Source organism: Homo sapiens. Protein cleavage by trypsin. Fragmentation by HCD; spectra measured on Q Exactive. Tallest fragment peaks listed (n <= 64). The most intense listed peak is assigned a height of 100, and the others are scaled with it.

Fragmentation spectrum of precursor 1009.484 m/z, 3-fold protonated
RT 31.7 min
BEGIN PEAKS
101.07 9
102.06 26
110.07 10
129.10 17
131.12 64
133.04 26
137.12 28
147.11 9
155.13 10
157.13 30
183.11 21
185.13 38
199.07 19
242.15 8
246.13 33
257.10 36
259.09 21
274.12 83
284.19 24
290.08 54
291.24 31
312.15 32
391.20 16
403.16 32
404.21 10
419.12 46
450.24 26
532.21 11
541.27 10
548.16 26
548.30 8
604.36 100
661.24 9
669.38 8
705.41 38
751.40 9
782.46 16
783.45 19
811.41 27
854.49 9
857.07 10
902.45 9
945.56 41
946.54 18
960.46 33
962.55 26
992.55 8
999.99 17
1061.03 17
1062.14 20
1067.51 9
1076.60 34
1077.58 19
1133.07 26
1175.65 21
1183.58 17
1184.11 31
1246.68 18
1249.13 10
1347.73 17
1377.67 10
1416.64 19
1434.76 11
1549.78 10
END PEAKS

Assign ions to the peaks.
y1 155.13
y2 291.24
y5 604.36
y6 705.41
y9 962.55
y10 1076.60
y11 1175.65
y12 1246.68
y13 1347.73
y14 1434.76
y15 1549.78
y21++ 1061.03
y23++ 1133.07
y24++ 1183.58
b2 274.12
b3 403.16
b4 532.21
b5 661.24
y1-H2O 137.12
a2 246.13
C(+57.02)EE internal 419.12
PTDK(+8.01) internal 450.24
C(+57.02)EEE internal 548.16
immonium Q 101.07
immonium E 102.06
immonium C(cam) 133.04

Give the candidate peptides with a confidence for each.
IC(+57.02)EEETGSTSIQAADSTAVNGSITPTDK(+8.01)K(+8.01) - 99%

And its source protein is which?
Cytokine-like nuclear factor N-PAC (GLYR1, Q49A26), residues 241 to 269.